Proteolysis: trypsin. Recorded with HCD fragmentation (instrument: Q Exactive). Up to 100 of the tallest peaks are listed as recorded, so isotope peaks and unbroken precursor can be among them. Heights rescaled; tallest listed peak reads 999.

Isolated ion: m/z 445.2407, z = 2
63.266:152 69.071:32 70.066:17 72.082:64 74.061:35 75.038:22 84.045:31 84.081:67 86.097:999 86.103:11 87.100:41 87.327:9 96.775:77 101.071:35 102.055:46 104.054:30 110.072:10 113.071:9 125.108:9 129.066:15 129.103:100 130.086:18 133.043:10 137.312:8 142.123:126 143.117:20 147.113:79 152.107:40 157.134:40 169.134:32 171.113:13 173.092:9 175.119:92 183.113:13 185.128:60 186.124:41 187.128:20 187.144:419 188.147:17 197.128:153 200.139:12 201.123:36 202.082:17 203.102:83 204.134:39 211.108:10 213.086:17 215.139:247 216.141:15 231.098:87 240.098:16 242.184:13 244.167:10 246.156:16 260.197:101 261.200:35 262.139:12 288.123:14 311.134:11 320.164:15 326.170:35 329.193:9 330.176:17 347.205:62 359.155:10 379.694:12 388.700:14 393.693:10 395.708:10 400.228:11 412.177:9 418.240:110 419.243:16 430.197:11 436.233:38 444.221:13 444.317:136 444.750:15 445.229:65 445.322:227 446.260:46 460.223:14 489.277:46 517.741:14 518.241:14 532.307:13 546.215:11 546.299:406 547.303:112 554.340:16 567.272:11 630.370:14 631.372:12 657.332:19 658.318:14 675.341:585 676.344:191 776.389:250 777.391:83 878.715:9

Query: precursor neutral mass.
Computed: 888.467 Da. Method: (m/z − 1.00728) × 2.

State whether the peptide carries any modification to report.
No, nothing to report.

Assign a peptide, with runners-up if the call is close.
ITEGAATAR [secure, 99%]

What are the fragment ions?
175.119 [y1], 246.156 [y2], 347.205 [y3], 418.240 [y4], 489.277 [y5], 546.299 [y6], 675.341 [y7], 776.389 [y8], 388.700 [y8++], 215.139 [b2], 329.193 [y3-H2O], 330.176 [y3-NH3], 400.228 [y4-H2O], 657.332 [y7-H2O], 658.318 [y7-NH3], 379.694 [y8-H2O++], 197.128 [b2-H2O], 326.170 [b3-H2O], 187.144 [a2], 436.233 [parent-H2O++], 101.071 [int GA-CO], 129.066 [int GA], 173.092 [int AT], 203.102 [int TE-CO], 213.086 [int TE-H2O], 231.098 [int TE], 359.155 [int TEGA], 74.061 [immonium T], 84.045 [immonium E-H2O], 86.097 [immonium L/I], 102.055 [immonium E], 87.100 [immonium L/I isotope], 188.147 [a2 isotope], 216.141 [b2 isotope], 419.243 [y4 isotope], 547.303 [y6 isotope], 676.344 [y7 isotope], 777.391 [y8 isotope]

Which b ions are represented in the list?
b2.